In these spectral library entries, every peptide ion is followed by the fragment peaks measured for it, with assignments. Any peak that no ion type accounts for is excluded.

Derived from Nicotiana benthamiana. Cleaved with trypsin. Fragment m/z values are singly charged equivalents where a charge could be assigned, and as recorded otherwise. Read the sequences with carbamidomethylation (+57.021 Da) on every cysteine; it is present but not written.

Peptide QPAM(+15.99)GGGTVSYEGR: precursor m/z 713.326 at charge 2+
-----
136.076 | 2.74% imm(Y);
175.119 | 7.76% y1;
198.123 | 3.25% a2;
205.064 | 3.57% M(+15.99)G internal;
208.108 | 19.06% b2-H2O;
209.092 | 5.26% b2-NH3;
219.080 | 4.58% AM(+15.99) internal;
226.119 | 3.44% b2;
232.140 | 26.71% y2;
280.130 | 4.81% b3-NH3;
361.183 | 9.76% y3;
426.181 | 3.18% b4-H2O;
427.164 | 15.36% b4-NH3;
484.186 | 6.46% b5-NH3;
524.247 | 12.27% y4;
541.210 | 7.13% b6-NH3;
598.230 | 3.51% b7-NH3;
611.277 | 48.03% y5;
699.278 | 2.85% b8-NH3;
710.348 | 18.67% y6;
811.394 | 13.26% y7;
868.417 | 24.83% y8;
925.437 | 30.39% y9;
964.449 | 5.40% y10-H2O;
965.437 | 2.84% y10-NH3;
982.458 | 100.00% y10;
1065.489 | 6.36% y11-CH4SO;
1129.495 | 14.93% y11;
1136.531 | 27.16% y12-CH4SO;
1200.531 | 19.46% y12;
1297.580 | 14.59% y13
-----
Probability: 0.99

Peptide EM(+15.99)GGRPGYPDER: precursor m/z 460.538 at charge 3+
-----
102.055 | 9.90% a1;
112.087 | 4.19% imm(R-NH3);
136.076 | 33.68% imm(Y);
158.092 | 6.23% y1-NH3;
175.119 | 32.84% y1;
213.087 | 12.65% b2-CH4SO;
259.075 | 17.83% b2-H2O;
271.151 | 5.87% GGR internal;
277.085 | 5.42% b2;
304.161 | 69.97% y2;
419.189 | 5.51% y3;
516.241 | 50.92% y4;
529.218 | 7.32% b5-H2O;
683.292 | 10.81% b7-H2O;
800.368 | 35.54% b8-CH4SO;
833.380 | 11.06% y7;
1046.502 | 5.96% y9;
1103.522 | 100.00% y10;
1186.559 | 15.18% y11-CH4SO;
1250.559 | 4.13% y11
-----
Probability: 0.99

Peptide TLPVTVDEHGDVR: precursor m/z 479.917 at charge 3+
-----
102.055 | 6.27% imm(E);
110.071 | 15.17% imm(H);
173.128 | 13.89% VT-CO internal;
175.119 | 23.23% y1;
187.144 | 100.00% a2;
197.128 | 34.18% b2-H2O;
201.123 | 10.66% VT internal;
215.139 | 32.10% b2;
274.187 | 53.32% y2;
283.142 | 10.39% y5-H2O^2;
298.176 | 15.39% PVT internal;
446.235 | 8.66% y4;
583.293 | 8.56% y5;
694.326 | 6.86% y6-H2O;
712.336 | 18.90% y6;
827.364 | 34.25% y7;
926.431 | 19.75% y8;
1027.479 | 80.52% y9;
1126.549 | 26.03% y10;
1205.588 | 6.08% y11-H2O;
1223.600 | 89.84% y11
-----
Probability: 0.99